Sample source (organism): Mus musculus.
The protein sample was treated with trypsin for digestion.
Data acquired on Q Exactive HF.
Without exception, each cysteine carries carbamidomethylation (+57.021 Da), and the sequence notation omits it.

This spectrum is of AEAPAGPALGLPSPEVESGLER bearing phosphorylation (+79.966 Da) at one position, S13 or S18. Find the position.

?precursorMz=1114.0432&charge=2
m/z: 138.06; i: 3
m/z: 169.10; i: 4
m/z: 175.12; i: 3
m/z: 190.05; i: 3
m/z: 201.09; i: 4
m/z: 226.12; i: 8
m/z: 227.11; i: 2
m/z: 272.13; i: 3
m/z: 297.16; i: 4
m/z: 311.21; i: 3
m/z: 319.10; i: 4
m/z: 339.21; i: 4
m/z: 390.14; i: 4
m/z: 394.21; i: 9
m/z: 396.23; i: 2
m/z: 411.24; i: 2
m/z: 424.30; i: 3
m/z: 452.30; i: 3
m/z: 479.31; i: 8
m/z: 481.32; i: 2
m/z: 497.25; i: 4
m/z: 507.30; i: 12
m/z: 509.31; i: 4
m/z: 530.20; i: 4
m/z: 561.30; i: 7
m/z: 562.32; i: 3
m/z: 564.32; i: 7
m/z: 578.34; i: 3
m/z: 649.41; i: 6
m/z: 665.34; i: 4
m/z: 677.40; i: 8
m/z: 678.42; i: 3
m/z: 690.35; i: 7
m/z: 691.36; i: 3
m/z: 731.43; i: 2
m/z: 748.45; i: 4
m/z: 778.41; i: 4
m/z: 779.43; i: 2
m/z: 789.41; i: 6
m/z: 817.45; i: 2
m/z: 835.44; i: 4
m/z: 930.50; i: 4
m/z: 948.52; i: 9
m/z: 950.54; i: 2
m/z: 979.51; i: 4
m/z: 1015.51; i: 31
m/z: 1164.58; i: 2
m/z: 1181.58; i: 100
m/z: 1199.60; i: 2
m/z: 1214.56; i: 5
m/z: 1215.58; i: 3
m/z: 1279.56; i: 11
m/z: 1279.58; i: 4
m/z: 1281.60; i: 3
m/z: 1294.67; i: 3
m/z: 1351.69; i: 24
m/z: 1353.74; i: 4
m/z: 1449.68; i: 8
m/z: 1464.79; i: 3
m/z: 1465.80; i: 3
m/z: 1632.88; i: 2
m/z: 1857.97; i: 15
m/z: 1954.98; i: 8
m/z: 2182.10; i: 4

Evidence: y5 at 561.30, y6 at 690.35 and y9 at 1015.51. Fits S13. Does not fit S18. S13 carries the modification: AEAPAGPALGLPS[+79.9663]PEVESGLER.

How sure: 0.99
Fragment assignments: int(AP) = 169.10 | y1 = 175.12 | b2 = 201.09 | int(PAG) = 226.12 | b3 = 272.13 | int(APAG) = 297.16 | int(PAGPA) = 394.21 | int(PAGPAL) = 507.30 | y5 = 561.30 | b8 = 665.34 | y6 = 690.35 | b9 = 778.41 | y7 = 789.41 | b10 = 835.44 | b11-H2O = 930.50 | b11 = 948.52 | y9 = 1015.51 | y11-H3PO4 = 1181.58 | y11 = 1279.56 | y12-H3PO4 = 1294.67 | y13-H3PO4 = 1351.69 | y13 = 1449.68 | y14-H3PO4 = 1464.79 | y14-H3PO4 13C = 1465.80 | y16-H3PO4 = 1632.88 | y19-H3PO4 = 1857.97 | b21-H3PO4 = 1954.98